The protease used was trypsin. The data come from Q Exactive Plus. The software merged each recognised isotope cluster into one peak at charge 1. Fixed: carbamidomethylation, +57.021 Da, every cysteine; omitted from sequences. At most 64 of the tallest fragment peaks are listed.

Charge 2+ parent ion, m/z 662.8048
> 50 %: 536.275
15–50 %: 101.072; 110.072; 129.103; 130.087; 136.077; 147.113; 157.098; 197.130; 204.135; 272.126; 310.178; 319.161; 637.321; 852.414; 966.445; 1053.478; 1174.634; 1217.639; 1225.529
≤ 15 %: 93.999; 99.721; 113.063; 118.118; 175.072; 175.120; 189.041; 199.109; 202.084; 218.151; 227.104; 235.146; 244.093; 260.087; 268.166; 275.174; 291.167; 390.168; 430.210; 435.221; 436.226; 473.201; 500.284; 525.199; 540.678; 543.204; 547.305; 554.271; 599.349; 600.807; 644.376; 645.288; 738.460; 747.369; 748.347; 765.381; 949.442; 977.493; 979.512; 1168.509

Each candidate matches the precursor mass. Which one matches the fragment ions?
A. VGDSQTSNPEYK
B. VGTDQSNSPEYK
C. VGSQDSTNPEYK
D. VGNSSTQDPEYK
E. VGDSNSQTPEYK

VGDSNSQTPEYK, listed as E.

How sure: 99%
Peak labels: 101.072 = immonium Q, 129.103 = a2, 130.087 = y1-NH3, 136.077 = immonium Y, 147.113 = y1, 157.098 = b2, 199.109 = internal-TP, 202.084 = internal-SN, 227.104 = internal-PE, 260.087 = internal-GDS, 272.126 = b3, 310.178 = y2, 390.168 = internal-PEY, 473.201 = b5, 536.275 = y4, 543.204 = b6-NH3, 637.321 = y5, 747.369 = y6-H2O, 748.347 = y6-NH3, 765.381 = y6, 852.414 = y7, 1053.478 = y9, 1168.509 = y10, 1225.529 = y11